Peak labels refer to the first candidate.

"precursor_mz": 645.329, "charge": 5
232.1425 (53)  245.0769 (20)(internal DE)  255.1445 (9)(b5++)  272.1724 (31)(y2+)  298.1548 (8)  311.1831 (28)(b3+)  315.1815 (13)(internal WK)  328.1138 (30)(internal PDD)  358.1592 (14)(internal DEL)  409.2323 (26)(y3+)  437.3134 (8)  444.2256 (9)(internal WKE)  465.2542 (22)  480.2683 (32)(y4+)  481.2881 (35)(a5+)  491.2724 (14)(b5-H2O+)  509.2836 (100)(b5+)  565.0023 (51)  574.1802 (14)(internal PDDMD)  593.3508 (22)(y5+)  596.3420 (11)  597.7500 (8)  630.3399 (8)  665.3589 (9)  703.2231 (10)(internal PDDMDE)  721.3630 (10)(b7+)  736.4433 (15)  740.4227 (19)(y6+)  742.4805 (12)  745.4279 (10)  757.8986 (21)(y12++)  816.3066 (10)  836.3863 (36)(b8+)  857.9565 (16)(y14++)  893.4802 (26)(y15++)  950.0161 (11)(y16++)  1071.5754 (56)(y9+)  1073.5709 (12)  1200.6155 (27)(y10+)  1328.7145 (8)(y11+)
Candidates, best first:
* RGPPTPDDMDELLATVWKEPSFFLAHPR | secure
Mods: none
Matched intensity: 73%
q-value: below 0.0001
Source protein: Cyclic nucleotide-binding domain protein (MXAN_6248, Q1CYZ6)
Protein's organism: Myxococcus xanthus

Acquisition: Organism: Myxococcus xanthus DK 1622. Digested with trypsin. Instrument = Q Exactive.